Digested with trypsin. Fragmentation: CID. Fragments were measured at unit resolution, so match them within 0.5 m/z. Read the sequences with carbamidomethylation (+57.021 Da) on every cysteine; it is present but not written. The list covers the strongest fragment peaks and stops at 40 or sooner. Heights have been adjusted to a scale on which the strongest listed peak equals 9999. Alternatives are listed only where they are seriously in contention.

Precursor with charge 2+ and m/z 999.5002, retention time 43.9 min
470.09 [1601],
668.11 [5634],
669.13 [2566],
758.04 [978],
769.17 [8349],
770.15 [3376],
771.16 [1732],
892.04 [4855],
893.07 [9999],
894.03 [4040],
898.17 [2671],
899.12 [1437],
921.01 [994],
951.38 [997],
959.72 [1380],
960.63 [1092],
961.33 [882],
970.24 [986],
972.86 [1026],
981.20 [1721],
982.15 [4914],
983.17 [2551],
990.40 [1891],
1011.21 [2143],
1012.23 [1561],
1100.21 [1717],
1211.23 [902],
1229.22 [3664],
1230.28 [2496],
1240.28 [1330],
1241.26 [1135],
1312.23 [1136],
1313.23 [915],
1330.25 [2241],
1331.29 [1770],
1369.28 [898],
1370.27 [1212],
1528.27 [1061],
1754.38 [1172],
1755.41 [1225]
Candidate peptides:
* VEVETAETQLETPTPEPK, confident
Mods: none
Molecular formula: C86H140N20O34
Mass error: +0.9 ppm
Neutral mass: 1996.986 Da
What each peak is:
| m/z | ion |
|---|---|
| 769.17 | y7 |
| 668.11 | y6 |
| 1229.22 | b11 |
| 770.15 | y7 iso1 |
| 898.17 | y8 |
| 669.13 | y6 iso1 |
| 1230.28 | b11 iso1 |
| 1330.25 | b12 |
| 1011.21 | y9 |
| 990.40 | precursor-H2O++ |
| 1331.29 | b12 iso1 |
| 1100.21 | b10 |
| 470.09 | y4 |
| 1012.23 | y9 iso1 |
| 899.12 | y8 iso1 |
| 1240.28 | y11 |
| 1755.41 | b16 iso1 |
| 1754.38 | b16 |
| 1312.23 | b12-H2O |
| 1241.26 | y11 iso1 |
| 1528.27 | b14 |
| 970.24 | b9-NH3 |
| 758.04 | b7 |
| 1313.23 | b12-H2O iso1 |
| 1211.23 | b11-H2O |
| 1369.28 | y12 |